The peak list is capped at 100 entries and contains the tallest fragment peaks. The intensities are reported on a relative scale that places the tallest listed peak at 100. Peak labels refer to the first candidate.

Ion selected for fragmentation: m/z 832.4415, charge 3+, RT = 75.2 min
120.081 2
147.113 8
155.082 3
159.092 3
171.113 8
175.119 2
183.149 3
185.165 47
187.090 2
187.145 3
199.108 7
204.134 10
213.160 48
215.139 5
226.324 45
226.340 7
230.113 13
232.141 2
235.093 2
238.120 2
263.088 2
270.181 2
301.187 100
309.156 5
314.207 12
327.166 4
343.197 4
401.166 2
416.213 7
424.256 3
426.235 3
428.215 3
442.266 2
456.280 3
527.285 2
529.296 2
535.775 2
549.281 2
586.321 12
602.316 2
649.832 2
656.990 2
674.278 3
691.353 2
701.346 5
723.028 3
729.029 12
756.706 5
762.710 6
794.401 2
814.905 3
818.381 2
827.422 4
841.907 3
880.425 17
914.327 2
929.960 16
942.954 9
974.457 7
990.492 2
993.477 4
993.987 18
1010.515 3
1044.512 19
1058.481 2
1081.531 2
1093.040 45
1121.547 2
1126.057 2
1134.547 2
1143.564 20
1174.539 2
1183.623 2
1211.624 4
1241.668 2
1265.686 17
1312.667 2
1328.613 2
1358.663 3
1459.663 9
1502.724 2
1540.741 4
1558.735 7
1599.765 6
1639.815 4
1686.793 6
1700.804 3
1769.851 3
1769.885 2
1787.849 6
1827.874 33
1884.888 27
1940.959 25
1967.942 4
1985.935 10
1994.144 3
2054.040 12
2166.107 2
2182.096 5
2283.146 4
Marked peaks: 175.119 y1 +R, 549.281 y4 +PNY, 1010.515 y8, 1265.686 y10 +VR, 1540.741 y12 +C(+57.02)D, 1639.815 y13 +V, 1827.874 y15 +GM, 1940.959 y16 +L, 2054.040 y17 +L, 2182.096 y18 +Q, 2283.146 y19 +T, 213.160 b2 +VL, 314.207 b3 +T, 442.266 b4 +Q, 424.256 b4-H2O, 1312.667 b12-NH3, 185.165 a2, 343.197 int LTQ, 456.280 int LTQL
Putative peptide: VLTQLLGMVC(+57.02)DVRPQVHPNYR (99%)
Mods: carbamidomethylation on C10
Elemental formula: C109H179N33O30S2
Monoisotopic mass: 2494.2937 Da
Share of listed intensity explained: 28%
Neutral mass: 2494.303 Da
Residues the ladder does not order: V1-L2, G7-M8, C10-D11, V12-R13, P14-H17, P18-Y20
Probable second peptide in the scan: VLTPTQVMNRPSSISWDGLDPGK, charge 3, m/z 833.43; its peaks: 147.113 y1, 204.134 y2, 301.187 y3, 416.213 y4, 529.296 y5, 586.321 y6, 701.346 y7, 974.457 y9, 1358.663 y13

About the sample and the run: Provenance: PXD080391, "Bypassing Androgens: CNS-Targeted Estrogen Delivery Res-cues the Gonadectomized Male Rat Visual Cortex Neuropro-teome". The specimen is from Rattus norvegicus. Sample conditions: strain: Brown Norway; material: visual cortex. The digestion used trypsin. The instrument was Orbitrap Exploris 480.